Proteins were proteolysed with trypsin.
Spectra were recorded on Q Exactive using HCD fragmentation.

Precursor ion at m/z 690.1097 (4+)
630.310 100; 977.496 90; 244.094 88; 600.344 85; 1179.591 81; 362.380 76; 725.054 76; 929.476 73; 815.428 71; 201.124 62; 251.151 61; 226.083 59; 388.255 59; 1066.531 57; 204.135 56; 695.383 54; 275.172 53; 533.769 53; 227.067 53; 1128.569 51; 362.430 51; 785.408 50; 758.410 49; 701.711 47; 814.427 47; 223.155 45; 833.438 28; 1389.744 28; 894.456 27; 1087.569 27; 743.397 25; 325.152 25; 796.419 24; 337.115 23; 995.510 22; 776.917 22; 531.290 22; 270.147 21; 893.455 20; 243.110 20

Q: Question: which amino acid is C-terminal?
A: Lysine, K.

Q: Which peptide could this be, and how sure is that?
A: DQQNVALGEHLYPLIHNSQPDLAGK
Posterior probability: 0.99

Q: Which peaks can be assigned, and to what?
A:
mz,ion
204.135,y2 +GK
275.172,y3 +A
388.255,y4 +L
600.344,y6 +PD
815.428,y8 +SQ
929.476,y9 +N
1066.531,y10 +H
533.769,y10^2
1179.591,y11 +I
1389.744,y13 +PL
695.383,y13^2
776.917,y14^2 +Y
833.438,y15^2 +L
725.054,y20^3
244.094,b2 +DQ
893.455,y16-NH3^2
226.083,b2-H2O
227.067,b2-NH3
223.155,int(HL-CO)
243.110,int(QN)
251.151,int(HL)